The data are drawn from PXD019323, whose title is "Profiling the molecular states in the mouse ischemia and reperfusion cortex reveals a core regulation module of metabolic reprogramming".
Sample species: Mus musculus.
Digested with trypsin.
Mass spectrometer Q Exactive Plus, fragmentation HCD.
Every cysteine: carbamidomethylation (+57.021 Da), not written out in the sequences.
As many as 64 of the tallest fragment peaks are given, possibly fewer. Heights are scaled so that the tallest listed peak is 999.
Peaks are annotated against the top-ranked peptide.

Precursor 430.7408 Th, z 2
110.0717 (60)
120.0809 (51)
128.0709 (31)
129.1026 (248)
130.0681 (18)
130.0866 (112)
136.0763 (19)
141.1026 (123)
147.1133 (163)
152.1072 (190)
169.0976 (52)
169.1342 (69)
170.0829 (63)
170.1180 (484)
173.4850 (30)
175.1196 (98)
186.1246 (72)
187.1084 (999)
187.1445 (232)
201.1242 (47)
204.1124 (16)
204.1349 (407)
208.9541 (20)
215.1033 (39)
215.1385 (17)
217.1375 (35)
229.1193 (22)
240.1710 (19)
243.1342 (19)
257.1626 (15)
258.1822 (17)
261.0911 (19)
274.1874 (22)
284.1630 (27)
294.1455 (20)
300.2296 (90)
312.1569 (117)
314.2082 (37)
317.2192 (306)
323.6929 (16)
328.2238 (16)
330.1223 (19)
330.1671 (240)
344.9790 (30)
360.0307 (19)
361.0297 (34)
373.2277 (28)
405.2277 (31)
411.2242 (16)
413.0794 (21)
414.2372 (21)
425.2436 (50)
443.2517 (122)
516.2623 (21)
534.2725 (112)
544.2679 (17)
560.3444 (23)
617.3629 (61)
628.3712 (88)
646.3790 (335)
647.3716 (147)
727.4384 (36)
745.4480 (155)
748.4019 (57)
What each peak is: [(187.1084, "a2"), (204.1349, "y2"), (646.3790, "y5"), (317.2192, "y3"), (129.1026, "y1-18"), (330.1671, "internal-K[+86.0368]D"), (147.1133, "y1"), (745.4480, "y6"), (443.2517, "internal-K[+86.0368]DL"), (130.0866, "y1-17"), (628.3712, "y5-18"), (186.1246, "y2-18"), (201.1242, "internal-DL-28"), (215.1033, "b2"), (314.2082, "internal-VK[+86.0368]"), (727.4384, "y6-18"), (373.2277, "y6^2+"), (229.1193, "internal-DL"), (414.2372, "y4-18"), (544.2679, "b4"), (323.6929, "y5^2+"), (411.2242, "b3-18")]
Interpretation: DVK[+86.0368]DLGK, 90%
Modifications: hydroxyisobutyrylation on K3
Molecular formula: C37H65N9O14
Monoisotopic mass: 859.4651 Da
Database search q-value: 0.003
Protein match: Synaptotagmin-1 (Syt1, P46096)
Residues: 105-111
Organism: Mus musculus
Residues the ladder does not order: K3-D4